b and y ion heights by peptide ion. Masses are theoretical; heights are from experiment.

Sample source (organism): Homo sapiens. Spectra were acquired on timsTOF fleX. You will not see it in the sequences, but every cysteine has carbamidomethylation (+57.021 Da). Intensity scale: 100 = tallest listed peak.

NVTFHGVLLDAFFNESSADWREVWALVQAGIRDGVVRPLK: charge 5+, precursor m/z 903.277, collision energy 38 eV
755.3835	35	b(7)
810.9990	26	y(15)++
852.9227	14	b(15)++
868.4676	49	b(8)
883.5359	14	y(8)
896.4387	6	b(16)++
939.5573	33	y(17)++
939.9547	14	b(17)++
975.4733	27	b(18)++
981.5516	100	b(9)
989.0914	19	y(18)++
1032.9867	32	b(19)++
1053.6128	26	y(19)++
1096.5786	14	b(10)
1167.6157	29	b(11)
1209.7427	33	y(11)
1317.7350	13	y(23)++

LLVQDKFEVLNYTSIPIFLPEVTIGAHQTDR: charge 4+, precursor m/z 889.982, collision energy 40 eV
656.3110	35	y(5)
662.3362	47	y(12)++
882.4825	43	b(15)++
897.4537	100	y(8)
897.4809	36	y(16)++
954.0229	62	y(17)++
973.5353	40	b(8)
987.5510	54	b(17)++
997.5389	43	y(18)++
998.5014	24	y(9)
1048.0627	44	y(19)++
1072.6038	38	b(9)
1097.5698	20	y(10)
1185.6877	37	b(10)
1226.6124	50	y(11)
1330.7329	51	b(23)++

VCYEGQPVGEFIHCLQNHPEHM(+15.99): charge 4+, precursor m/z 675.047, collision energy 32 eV
737.2923	25	b(6)
834.3451	11	b(7)
882.8827	33	y(14)++
895.4055	22	b(15)++
908.3679	17	y(7)
932.4169	18	y(15)++
933.4135	30	b(8)
959.4348	21	b(16)++
980.9433	100	y(16)++
990.4349	25	b(9)
1044.9725	20	y(17)++
1073.4833	32	y(18)++
1138.0046	12	y(19)++

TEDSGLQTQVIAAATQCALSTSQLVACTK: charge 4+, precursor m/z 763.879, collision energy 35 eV
490.1780	40	b(5)
603.2620	10	b(6)
832.3683	28	b(8)
869.9268	44	y(16)++
905.4453	29	y(17)++
906.4713	12	y(8)
940.9639	47	y(18)++
960.4269	100	b(9)
997.5059	38	y(19)++
1007.5190	76	y(9)
1059.4952	87	b(10)
1094.5510	27	y(10)
1161.5933	11	y(22)++
1172.5793	44	b(11)

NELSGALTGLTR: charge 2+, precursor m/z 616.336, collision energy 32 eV
660.4039	24	y(6)
731.4410	74	y(7)
843.4207	29	b(9)
875.4945	54	y(9)
956.5048	52	b(10)
988.5786	100	y(10)
1117.6212	18	y(11)

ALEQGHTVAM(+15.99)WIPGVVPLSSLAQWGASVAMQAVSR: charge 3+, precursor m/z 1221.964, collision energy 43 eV
853.4402	12	b(16)++
948.4931	40	y(9)
958.5085	80	b(18)++
980.0095	100	y(19)++
1019.5302	14	y(10)
1076.5518	70	y(11)
1262.6310	33	y(12)

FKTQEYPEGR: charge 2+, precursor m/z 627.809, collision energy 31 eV
750.3417	13	y(6)
878.4003	39	y(7)
979.4479	100	y(8)
1023.4782	6	b(8)
1080.4996	35	b(9)

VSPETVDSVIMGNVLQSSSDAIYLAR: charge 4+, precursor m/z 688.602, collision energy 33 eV
662.3488	49	y(12)++
728.3461	14	b(7)
797.4152	26	y(15)++
815.3781	37	b(8)
862.9354	31	y(16)++
908.4836	82	y(8)
914.4465	54	b(9)
919.4775	46	y(17)++
995.5156	100	y(9)
1027.5306	61	b(10)
1082.5476	93	y(10)
1119.5753	93	y(21)++
1210.6062	57	y(11)